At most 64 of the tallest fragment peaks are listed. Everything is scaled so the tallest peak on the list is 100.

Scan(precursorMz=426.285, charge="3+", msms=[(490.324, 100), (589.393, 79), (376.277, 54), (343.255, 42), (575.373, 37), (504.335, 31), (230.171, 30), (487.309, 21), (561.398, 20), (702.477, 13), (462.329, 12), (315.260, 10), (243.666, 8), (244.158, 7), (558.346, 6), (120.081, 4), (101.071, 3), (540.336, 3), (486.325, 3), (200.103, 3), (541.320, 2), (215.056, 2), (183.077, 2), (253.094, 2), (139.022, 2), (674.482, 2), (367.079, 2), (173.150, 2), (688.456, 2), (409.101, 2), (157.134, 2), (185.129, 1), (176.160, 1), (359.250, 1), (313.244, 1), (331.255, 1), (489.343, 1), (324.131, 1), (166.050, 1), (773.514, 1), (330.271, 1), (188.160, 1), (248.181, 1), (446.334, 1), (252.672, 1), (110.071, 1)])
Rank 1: [+229.1629]-LFVIAQK[+229.1629]
Assignment confidence: high
Theoretical neutral mass: 1275.8320 Da
Backbone bonds with an ion: 6 of 6
Protein: Probable U3 small nucleolar RNA-associated protein 11 (UTP11, Q9Y3A2)
Protein positions: 212-218
Taxon: Homo sapiens
Measured neutral mass: 1275.833 Da
Residues the ladder does not order: none
Peak labels:
101.071  immonium Q
120.081  immonium F
157.134  internal IA-CO
185.129  internal IA
200.103  internal AQ
230.171  tag ion
244.158  y2-NH3++
252.672  y2++
315.260  a1+
343.255  b1+
359.250  y1-NH3+
376.277  y1+
462.329  a2+
486.325  y2-H2O+
487.309  y2-NH3+
490.324  b2+
504.335  y2+
558.346  y3-NH3+
561.398  a3+
575.373  y3+
589.393  b3+
674.482  a4+
688.456  y4+
702.477  b4+
773.514  b5+

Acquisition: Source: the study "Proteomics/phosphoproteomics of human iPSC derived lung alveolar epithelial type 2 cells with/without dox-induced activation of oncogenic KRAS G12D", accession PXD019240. Species sampled: Homo sapiens. The protein sample was treated with trypsin for digestion. Mass spectrometer used: Q Exactive HF-X. Processing: isotope clusters collapsed and converted to charge 1; other peaks left as measured.